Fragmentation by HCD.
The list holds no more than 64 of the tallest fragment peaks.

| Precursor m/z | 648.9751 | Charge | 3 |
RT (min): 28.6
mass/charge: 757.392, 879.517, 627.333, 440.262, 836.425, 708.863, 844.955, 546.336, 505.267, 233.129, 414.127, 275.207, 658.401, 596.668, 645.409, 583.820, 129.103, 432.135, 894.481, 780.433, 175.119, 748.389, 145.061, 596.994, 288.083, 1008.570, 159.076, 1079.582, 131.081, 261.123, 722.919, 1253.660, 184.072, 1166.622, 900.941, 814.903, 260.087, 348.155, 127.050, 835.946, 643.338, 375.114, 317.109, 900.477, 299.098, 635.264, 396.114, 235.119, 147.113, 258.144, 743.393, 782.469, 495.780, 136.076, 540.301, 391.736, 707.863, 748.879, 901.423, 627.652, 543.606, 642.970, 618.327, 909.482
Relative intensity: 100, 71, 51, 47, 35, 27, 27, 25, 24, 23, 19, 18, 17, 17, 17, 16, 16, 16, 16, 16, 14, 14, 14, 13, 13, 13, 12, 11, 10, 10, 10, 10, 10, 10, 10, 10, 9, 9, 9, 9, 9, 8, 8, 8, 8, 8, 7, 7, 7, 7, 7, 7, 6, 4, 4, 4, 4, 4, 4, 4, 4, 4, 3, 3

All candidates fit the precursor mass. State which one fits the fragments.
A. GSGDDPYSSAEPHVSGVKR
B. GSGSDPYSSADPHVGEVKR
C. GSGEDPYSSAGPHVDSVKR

GSGDDPYSSAEPHVSGVKR, option A. b and y ions that find a matching peak: 21 for A, 3 for B and 3 for C.

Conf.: firm
Ions assigned: b2-H2O = 127.05, int SA-CO = 131.08, immonium Y = 136.08, b2 = 145.06, int SA = 159.08, y1 = 175.12, b3-H2O = 184.07, int PY-CO = 233.13, int PH = 235.12, int SGD = 260.09, int PY = 261.12, int GDD = 288.08, b4-H2O = 299.10, b4 = 317.11, int PYS = 348.16, int SGDD = 375.11, y7++ = 391.74, b5-H2O = 414.13, b5 = 432.14, y8++ = 440.26, y9-H2O++ = 495.78, y10++ = 540.30, y5 = 546.34, y11++ = 583.82, y12-H2O++ = 618.33, y12++ = 627.33, int PYSSAE = 635.26, precursor-H2O+++ = 642.97, y6 = 645.41, y13++ = 708.86, y14-H2O++ = 748.39, y14-NH3++ = 748.88, y14++ = 757.39, y7 = 782.47, y15++ = 814.90, y8 = 879.52, y17++ = 900.94, y9 = 1008.57, y10 = 1079.58, y11 = 1166.62, y12 = 1253.66